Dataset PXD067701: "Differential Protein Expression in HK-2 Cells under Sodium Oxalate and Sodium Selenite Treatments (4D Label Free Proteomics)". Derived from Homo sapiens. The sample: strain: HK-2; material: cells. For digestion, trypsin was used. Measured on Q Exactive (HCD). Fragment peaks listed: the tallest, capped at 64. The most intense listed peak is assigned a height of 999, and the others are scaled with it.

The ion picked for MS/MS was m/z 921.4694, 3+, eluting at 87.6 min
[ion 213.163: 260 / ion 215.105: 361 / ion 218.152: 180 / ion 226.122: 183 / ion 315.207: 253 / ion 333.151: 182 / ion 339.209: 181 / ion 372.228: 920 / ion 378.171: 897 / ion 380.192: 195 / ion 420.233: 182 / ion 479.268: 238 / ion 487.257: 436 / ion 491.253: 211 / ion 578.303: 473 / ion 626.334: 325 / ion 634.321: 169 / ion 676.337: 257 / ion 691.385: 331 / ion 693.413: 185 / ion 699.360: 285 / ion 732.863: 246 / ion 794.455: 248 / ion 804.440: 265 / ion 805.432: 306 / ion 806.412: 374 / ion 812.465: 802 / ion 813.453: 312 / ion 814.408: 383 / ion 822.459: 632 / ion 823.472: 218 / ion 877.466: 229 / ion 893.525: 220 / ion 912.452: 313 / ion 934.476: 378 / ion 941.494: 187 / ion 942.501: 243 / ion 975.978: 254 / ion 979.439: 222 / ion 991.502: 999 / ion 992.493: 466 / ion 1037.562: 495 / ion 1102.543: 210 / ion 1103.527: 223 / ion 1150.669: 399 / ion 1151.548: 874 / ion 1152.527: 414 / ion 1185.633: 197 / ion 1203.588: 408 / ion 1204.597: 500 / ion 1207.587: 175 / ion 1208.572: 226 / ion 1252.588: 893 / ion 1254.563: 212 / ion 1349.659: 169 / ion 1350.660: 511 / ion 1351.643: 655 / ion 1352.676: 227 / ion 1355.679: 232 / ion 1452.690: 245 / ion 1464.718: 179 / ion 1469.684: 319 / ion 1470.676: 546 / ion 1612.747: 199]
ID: VLEDNKLPGAIC(+57.02)SLTC(+57.02)GGADIGTAMAK
Confidence in the match: confident
PTMs: carbamidomethylation on C12 and carbamidomethylation on C16; Elemental formula: C115H196N32O40S3; Bonds covered: 17 of 26; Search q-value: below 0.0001; Species: Homo sapiens
Annotated peaks:
[ion 213.163: 260 "b2" / ion 215.105: 361 "unknown" / ion 218.152: 180 "y2" / ion 226.122: 183 "int PGA" / ion 315.207: 253 "unknown" / ion 333.151: 182 "unknown" / ion 339.209: 181 "unknown" / ion 372.228: 920 "unknown" / ion 378.171: 897 "unknown" / ion 380.192: 195 "unknown" / ion 420.233: 182 "y4" / ion 479.268: 238 "unknown" / ion 487.257: 436 "unknown" / ion 491.253: 211 "unknown" / ion 578.303: 473 "y6" / ion 626.334: 325 "unknown" / ion 634.321: 169 "unknown" / ion 676.337: 257 "unknown" / ion 691.385: 331 "y7" / ion 693.413: 185 "unknown" / ion 699.360: 285 "b6" / ion 732.863: 246 "unknown" / ion 794.455: 248 "b7-18" / ion 804.440: 265 "unknown" / ion 805.432: 306 "unknown" / ion 806.412: 374 "y8" / ion 812.465: 802 "b7" / ion 813.453: 312 "unknown" / ion 814.408: 383 "unknown" / ion 822.459: 632 "unknown" / ion 823.472: 218 "unknown" / ion 877.466: 229 "y9" / ion 893.525: 220 "unknown" / ion 912.452: 313 "unknown" / ion 934.476: 378 "y10" / ion 941.494: 187 "unknown" / ion 942.501: 243 "unknown" / ion 975.978: 254 "y20^2" / ion 979.439: 222 "unknown" / ion 991.502: 999 "y11" / ion 992.493: 466 "unknown" / ion 1037.562: 495 "b10" / ion 1102.543: 210 "unknown" / ion 1103.527: 223 "unknown" / ion 1150.669: 399 "b11" / ion 1151.548: 874 "y12" / ion 1152.527: 414 "unknown" / ion 1185.633: 197 "unknown" / ion 1203.588: 408 "unknown" / ion 1204.597: 500 "unknown" / ion 1207.587: 175 "b24^2" / ion 1208.572: 226 "unknown" / ion 1252.588: 893 "y13" / ion 1254.563: 212 "unknown" / ion 1349.659: 169 "unknown" / ion 1350.660: 511 "unknown" / ion 1351.643: 655 "unknown" / ion 1352.676: 227 "unknown" / ion 1355.679: 232 "unknown" / ion 1452.690: 245 "y15" / ion 1464.718: 179 "unknown" / ion 1469.684: 319 "unknown" / ion 1470.676: 546 "unknown" / ion 1612.747: 199 "y16"]